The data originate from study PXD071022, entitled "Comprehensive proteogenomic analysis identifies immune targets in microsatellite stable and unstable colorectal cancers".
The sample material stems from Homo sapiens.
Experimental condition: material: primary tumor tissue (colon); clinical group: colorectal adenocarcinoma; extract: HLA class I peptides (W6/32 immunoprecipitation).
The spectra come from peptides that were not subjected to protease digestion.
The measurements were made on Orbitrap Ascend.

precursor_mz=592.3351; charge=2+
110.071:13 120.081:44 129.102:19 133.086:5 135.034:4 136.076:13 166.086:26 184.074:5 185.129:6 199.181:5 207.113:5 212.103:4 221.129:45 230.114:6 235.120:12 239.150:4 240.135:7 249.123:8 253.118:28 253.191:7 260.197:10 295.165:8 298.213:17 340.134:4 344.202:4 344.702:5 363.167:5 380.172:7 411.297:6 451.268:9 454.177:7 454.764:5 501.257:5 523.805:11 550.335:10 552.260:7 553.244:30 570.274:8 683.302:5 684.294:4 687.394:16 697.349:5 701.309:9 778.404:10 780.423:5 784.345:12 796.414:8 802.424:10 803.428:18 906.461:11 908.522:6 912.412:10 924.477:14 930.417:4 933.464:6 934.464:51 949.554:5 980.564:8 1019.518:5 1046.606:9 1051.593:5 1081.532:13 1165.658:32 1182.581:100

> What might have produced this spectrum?
HPYLWVQKL
Estimated probability: 0.99
Also possible: none

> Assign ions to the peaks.
110.071  imm. H
136.076  imm. Y
235.120  b2
260.197  y2
380.172  b3-H2O
523.805  y8^2
697.349  b5
778.404  b6-H2O
796.414  b6
906.461  b7-H2O
924.477  b7
949.554  y7
1046.606  y8
Further peaks fit a co-eluting peptide: TFMDHVLRY [z=2] - b2 249.123, y3 451.268, y4 550.335, y5 687.394, y6 802.424, y7 933.464